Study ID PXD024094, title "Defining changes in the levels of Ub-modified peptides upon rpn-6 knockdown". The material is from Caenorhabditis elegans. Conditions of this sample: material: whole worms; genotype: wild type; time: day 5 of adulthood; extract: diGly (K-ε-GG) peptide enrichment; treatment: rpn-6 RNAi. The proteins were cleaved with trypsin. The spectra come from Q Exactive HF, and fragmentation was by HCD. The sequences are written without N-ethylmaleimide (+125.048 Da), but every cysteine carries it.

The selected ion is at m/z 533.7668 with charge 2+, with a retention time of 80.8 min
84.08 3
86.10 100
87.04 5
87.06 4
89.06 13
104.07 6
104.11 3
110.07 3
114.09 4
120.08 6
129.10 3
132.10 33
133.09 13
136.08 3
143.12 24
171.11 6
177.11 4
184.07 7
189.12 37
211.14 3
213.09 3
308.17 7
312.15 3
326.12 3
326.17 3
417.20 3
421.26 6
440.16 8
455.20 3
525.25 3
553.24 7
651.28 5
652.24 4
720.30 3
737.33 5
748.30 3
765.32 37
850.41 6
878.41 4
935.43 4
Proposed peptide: IPDPCNIGL - 0.99
Modified residues: only the fixed ones; Calculated monoisotopic mass: 1065.5165 Da; Precursor mass error: +2.4 ppm; Intensity explained: 71%; Bond coverage: 6 of 8; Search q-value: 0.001; Protein match: ATP synthase subunit d, mitochondrial (atp-5, Q17763); Position in protein: 158-166; Taxon: Caenorhabditis elegans; Measured neutral mass: 1065.519 Da; Cleavage: one end was not made by the enzyme
Matched peaks:
86.10 → immonium L/I
87.06 → immonium N
114.09 → y(1)-H2O
132.10 → y(1)
171.11 → y(2)-H2O
189.12 → y(2)
211.14 → b(2)
213.09 → internal-PD
326.12 → internal-PC
326.17 → b(3)
440.16 → internal-PCN
525.25 → precursor-NH3++
553.24 → internal-PCNI
651.28 → b(5)
652.24 → internal-PDPCN
737.33 → a(6)
748.30 → b(6)-NH3
765.32 → b(6)
850.41 → a(7)
878.41 → b(7)
935.43 → b(8)